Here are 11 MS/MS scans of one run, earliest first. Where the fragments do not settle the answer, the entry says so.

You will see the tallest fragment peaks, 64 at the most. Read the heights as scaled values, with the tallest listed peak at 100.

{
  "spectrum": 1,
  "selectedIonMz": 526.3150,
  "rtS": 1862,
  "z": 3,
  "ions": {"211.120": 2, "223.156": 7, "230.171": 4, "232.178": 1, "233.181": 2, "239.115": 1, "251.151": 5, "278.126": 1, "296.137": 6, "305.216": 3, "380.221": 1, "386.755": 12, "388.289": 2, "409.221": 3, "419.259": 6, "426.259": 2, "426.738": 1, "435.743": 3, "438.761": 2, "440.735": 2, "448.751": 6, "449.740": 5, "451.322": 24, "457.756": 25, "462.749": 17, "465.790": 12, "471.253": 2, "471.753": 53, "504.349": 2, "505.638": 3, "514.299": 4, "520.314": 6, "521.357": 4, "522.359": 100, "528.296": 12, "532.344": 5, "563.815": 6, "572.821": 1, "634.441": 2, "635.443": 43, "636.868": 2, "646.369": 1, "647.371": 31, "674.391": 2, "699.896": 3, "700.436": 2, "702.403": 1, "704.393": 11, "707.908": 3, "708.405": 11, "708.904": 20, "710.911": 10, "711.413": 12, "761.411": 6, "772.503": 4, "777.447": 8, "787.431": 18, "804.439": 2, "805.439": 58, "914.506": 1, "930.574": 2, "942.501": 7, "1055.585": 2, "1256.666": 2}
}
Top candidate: (tmtpro)-NIDGTHIAK(tmtpro)
Probability: 0.99
Peak labels: internal TH-CO = 211.120; internal HI-CO = 223.156; internal TH = 239.115; internal HI = 251.151; internal GTH-H2O = 278.126; internal GTH = 296.137; whole tag = 305.216; y4++ = 386.755; internal GTHI = 409.221; b1+ = 419.259; y1+ = 451.322; b6-H2O++ = 462.749; y6++ = 465.790; b6++ = 471.753; a2+ = 504.349; y7-H2O++ = 514.299; precursor-H2O+++ = 520.314; y2+ = 522.359; b7++ = 528.296; b2+ = 532.344; b8++ = 563.815; y3+ = 635.443; b3+ = 647.371; b4+ = 704.393; y4+ = 772.503; a5+ = 777.447; b5-H2O+ = 787.431; b5+ = 805.439; a6+ = 914.506; y6+ = 930.574; b6+ = 942.501; b7+ = 1055.585

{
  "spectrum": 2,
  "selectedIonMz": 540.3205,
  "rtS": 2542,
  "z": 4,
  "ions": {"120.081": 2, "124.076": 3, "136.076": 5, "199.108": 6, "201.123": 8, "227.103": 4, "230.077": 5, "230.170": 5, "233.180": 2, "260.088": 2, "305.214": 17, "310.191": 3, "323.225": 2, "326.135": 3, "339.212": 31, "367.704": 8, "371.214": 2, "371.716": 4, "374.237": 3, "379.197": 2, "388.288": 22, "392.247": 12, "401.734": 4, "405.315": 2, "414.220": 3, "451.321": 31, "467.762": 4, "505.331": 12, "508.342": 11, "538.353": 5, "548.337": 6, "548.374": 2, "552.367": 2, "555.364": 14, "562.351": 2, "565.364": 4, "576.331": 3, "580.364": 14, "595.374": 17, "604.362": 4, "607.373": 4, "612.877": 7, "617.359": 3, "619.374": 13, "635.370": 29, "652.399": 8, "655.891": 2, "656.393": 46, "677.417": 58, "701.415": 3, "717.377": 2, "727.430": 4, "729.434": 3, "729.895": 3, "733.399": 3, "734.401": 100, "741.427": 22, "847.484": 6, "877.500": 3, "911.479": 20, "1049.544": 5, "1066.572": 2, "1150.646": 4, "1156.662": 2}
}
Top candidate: (tmtpro)-SLNDISDK(tmtpro)PEK(tmtpro)
Probability: 0.99
Peak labels: internal PE-CO = 199.108; internal IS = 201.123; internal PE = 227.103; internal ND = 230.077; whole tag = 305.214; y3++ = 339.212; b1+ = 392.247; y1+ = 451.321; b2+ = 505.331; internal DK(tmtpro) = 548.337; y4++ = 555.364; y2-H2O+ = 562.351; y2+ = 580.364; y5-NH3++ = 604.362; y5++ = 612.877; internal SDK(tmtpro)-H2O = 617.359; b3+ = 619.374; internal SDK(tmtpro) = 635.370; y6++ = 656.393; y3+ = 677.417; b4-NH3+ = 717.377; b4+ = 734.401; b8++ = 741.427; b5+ = 847.484; b7+ = 1049.544

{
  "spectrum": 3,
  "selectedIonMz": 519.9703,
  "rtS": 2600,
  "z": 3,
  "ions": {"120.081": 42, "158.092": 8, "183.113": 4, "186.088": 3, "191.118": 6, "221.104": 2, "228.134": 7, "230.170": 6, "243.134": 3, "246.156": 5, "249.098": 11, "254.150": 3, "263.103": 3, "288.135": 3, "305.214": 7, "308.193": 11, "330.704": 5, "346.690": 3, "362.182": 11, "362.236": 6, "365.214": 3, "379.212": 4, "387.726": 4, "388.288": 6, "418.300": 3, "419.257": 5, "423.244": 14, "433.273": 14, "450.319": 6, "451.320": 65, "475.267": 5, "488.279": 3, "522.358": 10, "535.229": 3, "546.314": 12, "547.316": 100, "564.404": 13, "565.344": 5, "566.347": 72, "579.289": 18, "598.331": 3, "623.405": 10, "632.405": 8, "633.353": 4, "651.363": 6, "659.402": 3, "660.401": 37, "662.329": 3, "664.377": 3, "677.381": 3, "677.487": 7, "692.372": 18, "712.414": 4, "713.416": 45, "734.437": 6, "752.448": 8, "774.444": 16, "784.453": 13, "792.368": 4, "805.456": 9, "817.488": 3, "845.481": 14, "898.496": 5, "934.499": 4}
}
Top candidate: (tmtpro)-NC(cam)LLETAK(tmtpro) selected as M+1
Probability: 0.99
Peak labels: whole tag = 305.214; b1+ = 419.257; y5++ = 433.273; y1+ = 451.320; y2+ = 522.358; b2+ = 579.289; y3+ = 623.405; a3+ = 664.377; b3+ = 692.372; y4-H2O+ = 734.437; y4+ = 752.448; b4+ = 805.456; b5+ = 934.499
Probably mixed in: (tmtpro)-GANINAFDK(tmtpro) (3+, m/z 519.97): b3+ = 547.316; y2+ = 566.347; b4+ = 660.401; y3+ = 713.416; b5+ = 774.444; y4+ = 784.453; b6+ = 845.481; y5+ = 898.496

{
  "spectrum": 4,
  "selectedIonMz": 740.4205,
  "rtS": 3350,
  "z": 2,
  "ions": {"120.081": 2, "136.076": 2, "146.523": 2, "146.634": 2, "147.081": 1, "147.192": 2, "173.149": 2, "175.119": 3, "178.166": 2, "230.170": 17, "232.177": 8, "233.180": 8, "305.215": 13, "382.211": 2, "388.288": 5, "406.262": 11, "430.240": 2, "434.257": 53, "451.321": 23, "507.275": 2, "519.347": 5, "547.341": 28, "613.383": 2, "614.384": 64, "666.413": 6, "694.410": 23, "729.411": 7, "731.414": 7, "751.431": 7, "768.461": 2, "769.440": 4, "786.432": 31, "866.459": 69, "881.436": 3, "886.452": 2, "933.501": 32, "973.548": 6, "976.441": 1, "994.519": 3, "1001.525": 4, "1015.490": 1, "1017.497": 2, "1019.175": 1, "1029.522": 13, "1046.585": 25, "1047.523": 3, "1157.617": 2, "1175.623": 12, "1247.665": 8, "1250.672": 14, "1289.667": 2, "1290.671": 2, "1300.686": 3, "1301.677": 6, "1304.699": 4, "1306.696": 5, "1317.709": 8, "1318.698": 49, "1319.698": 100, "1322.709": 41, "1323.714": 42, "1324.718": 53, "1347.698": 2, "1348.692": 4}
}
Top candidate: (tmtpro)-Q(deam)IFGDYK(tmtpro)
Probability: 0.99
Peak labels: imm. F = 120.081; imm. Y = 136.076; whole tag = 305.215; a1+ = 406.262; b1+ = 434.257; y1+ = 451.321; a2+ = 519.347; b2+ = 547.341; y2+ = 614.384; a3+ = 666.413; b3+ = 694.410; y3+ = 729.411; precursor-H2O++ = 731.414; b4+ = 751.431; y4+ = 786.432; b5+ = 866.459; y5+ = 933.501; a6+ = 1001.525; b6+ = 1029.522; y6+ = 1046.585

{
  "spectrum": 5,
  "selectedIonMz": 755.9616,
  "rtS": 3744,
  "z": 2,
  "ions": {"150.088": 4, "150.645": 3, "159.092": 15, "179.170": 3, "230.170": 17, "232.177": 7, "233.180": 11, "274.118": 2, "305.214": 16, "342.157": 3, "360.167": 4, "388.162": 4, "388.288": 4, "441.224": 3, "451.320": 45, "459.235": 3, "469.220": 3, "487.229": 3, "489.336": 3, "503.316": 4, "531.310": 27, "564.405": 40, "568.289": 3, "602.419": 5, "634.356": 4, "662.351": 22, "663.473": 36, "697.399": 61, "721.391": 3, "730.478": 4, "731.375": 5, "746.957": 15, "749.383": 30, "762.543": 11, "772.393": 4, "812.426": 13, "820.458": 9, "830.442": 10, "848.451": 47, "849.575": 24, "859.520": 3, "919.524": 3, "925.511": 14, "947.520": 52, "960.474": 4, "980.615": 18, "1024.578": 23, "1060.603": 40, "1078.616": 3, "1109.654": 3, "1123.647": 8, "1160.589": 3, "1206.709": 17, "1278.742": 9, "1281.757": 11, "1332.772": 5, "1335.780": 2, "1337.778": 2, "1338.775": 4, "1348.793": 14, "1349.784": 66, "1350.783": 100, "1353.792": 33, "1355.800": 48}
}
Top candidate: (tmtpro)-PEMSVVLK(tmtpro)
Probability: 0.99
Peak labels: whole tag = 305.214; y1+ = 451.320; a2+ = 503.316; b2+ = 531.310; y2+ = 564.405; a3+ = 634.356; b3+ = 662.351; y3+ = 663.473; a4+ = 721.391; b4-H2O+ = 731.375; precursor-H2O++ = 746.957; b4+ = 749.383; y4+ = 762.543; a5+ = 820.458; b5-H2O+ = 830.442; b5+ = 848.451; y5+ = 849.575; a6+ = 919.524; b6+ = 947.520; y6+ = 980.615; b7+ = 1060.603; y7+ = 1109.654

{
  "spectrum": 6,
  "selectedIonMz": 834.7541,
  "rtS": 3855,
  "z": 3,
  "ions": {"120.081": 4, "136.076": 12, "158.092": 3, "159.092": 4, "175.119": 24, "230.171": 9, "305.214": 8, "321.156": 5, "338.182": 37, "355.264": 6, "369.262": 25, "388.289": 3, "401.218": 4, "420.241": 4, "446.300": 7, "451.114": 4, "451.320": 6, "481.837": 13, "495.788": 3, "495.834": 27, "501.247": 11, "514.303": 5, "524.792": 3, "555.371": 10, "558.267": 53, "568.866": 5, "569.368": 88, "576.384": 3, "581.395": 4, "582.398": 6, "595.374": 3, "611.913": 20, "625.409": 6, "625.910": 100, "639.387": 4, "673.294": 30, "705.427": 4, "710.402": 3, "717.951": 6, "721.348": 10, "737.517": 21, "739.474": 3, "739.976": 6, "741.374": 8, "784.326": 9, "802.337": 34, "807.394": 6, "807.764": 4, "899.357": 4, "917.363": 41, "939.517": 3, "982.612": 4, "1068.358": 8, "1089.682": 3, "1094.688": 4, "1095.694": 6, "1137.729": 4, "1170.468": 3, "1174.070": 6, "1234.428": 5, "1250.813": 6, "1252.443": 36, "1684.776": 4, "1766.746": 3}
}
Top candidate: (tmtpro)-K(tmtpro)PGVFIPSC(triox)DEDGYYR
Probability: 0.90
Peak labels: imm. F = 120.081; imm. Y = 136.076; y1-NH3+ = 158.092; y1+ = 175.119; whole tag = 305.214; y2-NH3+ = 321.156; y2+ = 338.182; b1++ = 369.262; internal PGVF = 401.218; b3++ = 446.300; internal PSC(triox)D = 451.114; b4++ = 495.834; y3+ = 501.247; internal PGVFI = 514.303; y4+ = 558.267; b5++ = 569.368; b6++ = 625.910; y5+ = 673.294; b8++ = 717.951; b1+ = 737.517; y6-H2O+ = 784.326; y6+ = 802.337; y7-H2O+ = 899.357; y7+ = 917.363; y8+ = 1068.358; b5+ = 1137.729; y10-H2O+ = 1234.428; b6+ = 1250.813; y10+ = 1252.443

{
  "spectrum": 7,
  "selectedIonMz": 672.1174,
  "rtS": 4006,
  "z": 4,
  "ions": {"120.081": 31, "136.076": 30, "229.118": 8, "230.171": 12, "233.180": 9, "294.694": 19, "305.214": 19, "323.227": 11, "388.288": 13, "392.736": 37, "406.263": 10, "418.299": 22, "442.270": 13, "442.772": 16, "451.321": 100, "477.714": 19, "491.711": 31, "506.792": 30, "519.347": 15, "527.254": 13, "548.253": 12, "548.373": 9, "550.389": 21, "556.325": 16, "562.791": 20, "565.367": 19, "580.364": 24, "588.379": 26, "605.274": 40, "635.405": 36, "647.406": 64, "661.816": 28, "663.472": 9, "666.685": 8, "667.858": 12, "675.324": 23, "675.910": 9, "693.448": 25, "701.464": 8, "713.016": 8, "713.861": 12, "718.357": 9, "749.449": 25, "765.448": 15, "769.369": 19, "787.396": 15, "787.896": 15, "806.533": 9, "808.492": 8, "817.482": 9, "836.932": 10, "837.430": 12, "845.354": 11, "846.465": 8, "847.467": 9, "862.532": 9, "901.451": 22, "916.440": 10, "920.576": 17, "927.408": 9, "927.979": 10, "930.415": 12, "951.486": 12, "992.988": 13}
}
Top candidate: (tmtpro)-TIQHVEVFC(cam)YASQDLHK(tmtpro) selected as M+2
Probability: 0.75
Runners-up: (tmtpro)-TIQHVEVFC(cam)YASQ(deam)DLHK(tmtpro) selected as M+1 [0.15]
Peak labels, taking the likeliest candidate: imm. F = 120.081; imm. Y = 136.076; y2++ = 294.694; whole tag = 305.214; b4++ = 392.736; b1+ = 406.263; b5++ = 442.270; b5++ isotope = 442.772; y1+ = 451.321; b6++ = 506.792; b2+ = 519.347; b7++ = 556.325; y2+ = 588.379; b3+ = 647.406; y3+ = 701.464

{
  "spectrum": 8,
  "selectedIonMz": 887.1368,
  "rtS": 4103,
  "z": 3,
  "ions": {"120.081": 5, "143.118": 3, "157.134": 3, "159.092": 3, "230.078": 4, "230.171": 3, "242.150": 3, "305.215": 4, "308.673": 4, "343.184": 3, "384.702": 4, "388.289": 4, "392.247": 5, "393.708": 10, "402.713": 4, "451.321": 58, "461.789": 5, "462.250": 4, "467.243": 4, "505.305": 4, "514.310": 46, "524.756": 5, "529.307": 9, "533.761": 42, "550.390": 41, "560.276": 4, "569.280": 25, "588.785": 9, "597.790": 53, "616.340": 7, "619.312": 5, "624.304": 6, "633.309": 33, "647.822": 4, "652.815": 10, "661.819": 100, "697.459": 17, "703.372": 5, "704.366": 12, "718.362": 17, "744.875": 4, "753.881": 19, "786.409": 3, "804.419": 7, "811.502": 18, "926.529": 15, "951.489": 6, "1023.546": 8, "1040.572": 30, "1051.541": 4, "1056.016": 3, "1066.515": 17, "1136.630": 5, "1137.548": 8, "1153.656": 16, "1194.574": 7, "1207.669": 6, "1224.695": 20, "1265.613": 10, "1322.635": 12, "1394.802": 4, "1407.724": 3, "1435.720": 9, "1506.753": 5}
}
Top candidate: (tmtpro)-SHSSTFDAGAGIALNDNFVK(tmtpro)
Probability: 0.99
Peak labels: imm. F = 120.081; internal ND = 230.078; internal AGI = 242.150; whole tag = 305.215; b3++ = 308.673; b4-H2O++ = 343.184; b1+ = 392.247; b5-H2O++ = 393.708; b5++ = 402.713; y1+ = 451.321; b6-H2O++ = 467.243; b7-H2O++ = 524.756; b2+ = 529.307; b7++ = 533.761; y2+ = 550.390; b8-H2O++ = 560.276; b8++ = 569.280; b9-H2O++ = 588.785; b9++ = 597.790; b3+ = 616.340; b10-H2O++ = 624.304; b10++ = 633.309; b11-H2O++ = 652.815; b11++ = 661.819; y3+ = 697.459; b4+ = 703.372; b12++ = 718.362; b13-H2O++ = 744.875; b13++ = 753.881; b5-H2O+ = 786.409; b5+ = 804.419; y4+ = 811.502; y5+ = 926.529; b6+ = 951.489; y6-NH3+ = 1023.546; y6+ = 1040.572; b7+ = 1066.515; y7-NH3+ = 1136.630; b8+ = 1137.548; y7+ = 1153.656; b9+ = 1194.574; y8-NH3+ = 1207.669; y8+ = 1224.695; b10+ = 1265.613; b11+ = 1322.635; y10+ = 1394.802; a12+ = 1407.724; b12+ = 1435.720; b13+ = 1506.753

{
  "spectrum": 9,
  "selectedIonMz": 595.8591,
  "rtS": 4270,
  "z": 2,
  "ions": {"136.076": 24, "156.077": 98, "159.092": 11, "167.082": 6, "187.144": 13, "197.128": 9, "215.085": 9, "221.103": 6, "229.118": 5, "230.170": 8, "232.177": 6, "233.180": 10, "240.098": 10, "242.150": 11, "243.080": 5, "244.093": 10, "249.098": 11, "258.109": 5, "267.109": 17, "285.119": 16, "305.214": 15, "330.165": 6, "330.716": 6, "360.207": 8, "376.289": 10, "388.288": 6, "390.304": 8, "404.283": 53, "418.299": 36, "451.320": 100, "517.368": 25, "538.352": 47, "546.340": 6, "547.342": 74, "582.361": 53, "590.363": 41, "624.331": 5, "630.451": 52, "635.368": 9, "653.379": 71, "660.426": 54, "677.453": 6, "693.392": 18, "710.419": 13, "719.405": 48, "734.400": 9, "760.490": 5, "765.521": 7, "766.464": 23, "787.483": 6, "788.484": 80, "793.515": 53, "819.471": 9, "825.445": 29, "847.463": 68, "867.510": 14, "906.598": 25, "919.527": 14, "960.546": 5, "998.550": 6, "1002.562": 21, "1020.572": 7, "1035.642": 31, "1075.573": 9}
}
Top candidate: (tmtpro)-LVLYLEH
Probability: 0.99
Peak labels: imm. Y = 136.076; y1+ = 156.077; y2-H2O+ = 267.109; y2+ = 285.119; whole tag = 305.214; a1+ = 390.304; b1+ = 418.299; b2+ = 517.368; b3+ = 630.451; a4+ = 765.521; b4+ = 793.515; b5+ = 906.598; b6+ = 1035.642

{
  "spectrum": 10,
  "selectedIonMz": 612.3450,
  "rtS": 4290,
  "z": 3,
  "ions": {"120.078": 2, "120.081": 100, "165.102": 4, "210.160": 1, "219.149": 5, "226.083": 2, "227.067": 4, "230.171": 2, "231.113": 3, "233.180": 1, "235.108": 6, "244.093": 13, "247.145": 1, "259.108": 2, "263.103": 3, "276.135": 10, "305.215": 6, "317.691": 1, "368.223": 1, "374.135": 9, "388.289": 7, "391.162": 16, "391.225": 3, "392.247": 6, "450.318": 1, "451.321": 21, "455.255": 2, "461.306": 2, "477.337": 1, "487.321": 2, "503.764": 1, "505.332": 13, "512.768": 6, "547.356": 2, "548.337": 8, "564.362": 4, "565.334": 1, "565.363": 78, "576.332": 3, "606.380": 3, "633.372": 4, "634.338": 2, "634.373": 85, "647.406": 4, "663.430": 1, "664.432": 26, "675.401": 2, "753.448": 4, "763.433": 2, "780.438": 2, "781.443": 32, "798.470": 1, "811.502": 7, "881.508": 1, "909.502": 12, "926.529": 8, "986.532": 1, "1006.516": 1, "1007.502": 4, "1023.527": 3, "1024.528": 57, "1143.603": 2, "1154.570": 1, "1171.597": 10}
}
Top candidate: (tmtpro)-SLEFQDFVNK(tmtpro)
Probability: 0.99
Peak labels: imm. F = 120.081; internal FV-CO = 219.149; internal DF-CO = 235.108; internal QD = 244.093; internal FV = 247.145; internal DF = 263.103; internal FQ = 276.135; whole tag = 305.215; internal FQD = 391.162; b1+ = 392.247; y1+ = 451.321; y5-NH3++ = 455.255; a2+ = 477.337; b2-H2O+ = 487.321; b2+ = 505.332; y2-H2O+ = 547.356; y2-NH3+ = 548.337; y2+ = 565.363; a3+ = 606.380; b3+ = 634.373; y3-NH3+ = 647.406; y3+ = 664.432; a4+ = 753.448; b4-H2O+ = 763.433; b4+ = 781.443; y4+ = 811.502; a5+ = 881.508; b5+ = 909.502; y5+ = 926.529; b6-H2O+ = 1006.516; b6-NH3+ = 1007.502; b6+ = 1024.528; a7+ = 1143.603; b7-NH3+ = 1154.570; b7+ = 1171.597

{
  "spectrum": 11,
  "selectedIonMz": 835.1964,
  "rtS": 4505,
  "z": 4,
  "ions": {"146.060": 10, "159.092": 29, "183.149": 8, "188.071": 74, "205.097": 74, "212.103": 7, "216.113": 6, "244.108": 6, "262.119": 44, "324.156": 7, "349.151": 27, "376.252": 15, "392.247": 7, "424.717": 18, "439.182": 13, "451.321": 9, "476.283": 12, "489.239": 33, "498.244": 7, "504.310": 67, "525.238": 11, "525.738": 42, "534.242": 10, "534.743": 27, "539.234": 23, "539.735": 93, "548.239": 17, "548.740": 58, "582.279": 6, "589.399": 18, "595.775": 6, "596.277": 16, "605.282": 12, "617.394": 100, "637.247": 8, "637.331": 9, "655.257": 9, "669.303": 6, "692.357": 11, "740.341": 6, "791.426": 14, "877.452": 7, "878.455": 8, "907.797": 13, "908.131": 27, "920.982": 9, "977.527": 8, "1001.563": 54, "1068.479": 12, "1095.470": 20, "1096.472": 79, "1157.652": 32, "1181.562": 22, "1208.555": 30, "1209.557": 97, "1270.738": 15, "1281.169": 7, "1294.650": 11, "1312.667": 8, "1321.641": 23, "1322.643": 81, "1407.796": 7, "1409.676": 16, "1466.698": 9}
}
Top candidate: (tmtpro)-AQIPPEDSEIITNM(ox)AHLGVPIVTDSTLR
Probability: 0.90
Peak labels: internal PPE = 324.156; b1+ = 376.252; internal PPED = 439.182; y4+ = 476.283; b2+ = 504.310; a3+ = 589.399; b3+ = 617.394; internal PPEDSE = 655.257; y6+ = 692.357; y7+ = 791.426; y25+++ = 907.797; y25+++ isotope = 908.131; y17++ = 920.982; y18++ = 977.527; y9+ = 1001.563; y11+ = 1157.652; y12+ = 1270.738; y24++ = 1312.667; y13+ = 1407.796

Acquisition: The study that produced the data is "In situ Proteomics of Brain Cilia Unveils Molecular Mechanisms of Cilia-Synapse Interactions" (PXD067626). The sample comes from Mus musculus. Digest: trypsin. Fragmented using HCD.